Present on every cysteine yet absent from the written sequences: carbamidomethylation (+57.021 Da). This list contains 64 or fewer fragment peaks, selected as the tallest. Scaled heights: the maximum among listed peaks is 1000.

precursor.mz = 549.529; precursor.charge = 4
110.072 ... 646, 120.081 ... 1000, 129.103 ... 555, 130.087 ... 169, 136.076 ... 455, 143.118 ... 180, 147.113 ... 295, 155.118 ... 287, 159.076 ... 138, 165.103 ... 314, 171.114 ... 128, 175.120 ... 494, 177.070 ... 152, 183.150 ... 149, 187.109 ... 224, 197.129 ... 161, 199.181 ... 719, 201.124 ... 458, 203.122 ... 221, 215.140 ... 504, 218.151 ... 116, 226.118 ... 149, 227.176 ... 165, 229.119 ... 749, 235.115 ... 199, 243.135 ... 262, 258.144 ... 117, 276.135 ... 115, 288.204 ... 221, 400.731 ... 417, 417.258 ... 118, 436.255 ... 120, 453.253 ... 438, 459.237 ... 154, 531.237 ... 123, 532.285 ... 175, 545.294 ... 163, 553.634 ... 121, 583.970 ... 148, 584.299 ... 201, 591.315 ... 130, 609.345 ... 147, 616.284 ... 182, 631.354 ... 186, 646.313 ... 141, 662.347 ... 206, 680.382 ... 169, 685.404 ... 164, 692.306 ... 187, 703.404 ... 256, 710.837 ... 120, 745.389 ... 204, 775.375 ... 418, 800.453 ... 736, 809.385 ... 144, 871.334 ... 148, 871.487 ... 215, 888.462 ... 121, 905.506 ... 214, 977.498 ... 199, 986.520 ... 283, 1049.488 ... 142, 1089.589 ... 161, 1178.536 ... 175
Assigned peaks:
175.120,y1 +R
609.345,y5
680.382,y6 +A
905.506,y8 +PQ
453.253,y8²⁺
1089.589,y10 +PS
545.294,y10²⁺
276.135,b2 +FQ
888.462,y8-NH3
226.118,int GAP
110.072,imm(H)
120.081,imm(F)
Proposed sequence: FQPHQGPWGAPSPQAHLSPR - 90%
PTMs: none | Elemental formula: C100H143N31O26 | Calculated mass: 2194.0821 Da | Bonds covered: 6 of 19 | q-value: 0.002 | Taxon: Homo sapiens | Precursor neutral mass: 2194.087 Da | Stretches of unproven order: F1-Q2, P3-A10, P11-S12, P13-Q14, H16-P19

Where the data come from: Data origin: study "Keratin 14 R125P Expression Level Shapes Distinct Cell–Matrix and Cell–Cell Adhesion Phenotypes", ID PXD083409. The sample was obtained from Homo sapiens. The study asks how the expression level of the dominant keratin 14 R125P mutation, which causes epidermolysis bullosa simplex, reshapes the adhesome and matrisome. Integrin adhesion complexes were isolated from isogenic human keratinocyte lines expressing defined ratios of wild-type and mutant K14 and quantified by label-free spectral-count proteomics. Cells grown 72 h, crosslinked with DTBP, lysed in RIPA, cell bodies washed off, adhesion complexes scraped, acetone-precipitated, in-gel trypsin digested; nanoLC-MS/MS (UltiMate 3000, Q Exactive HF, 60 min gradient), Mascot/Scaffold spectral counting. The sample: material: integrin adhesion complexes from keratinocytes; time: 72 h culture; extract: DTBP-crosslinked integrin adhesion complex isolation, in-gel trypsin digestion. Digestion of the proteins employed trypsin. The mass spectrometer used for acquisition was Q Exactive HF.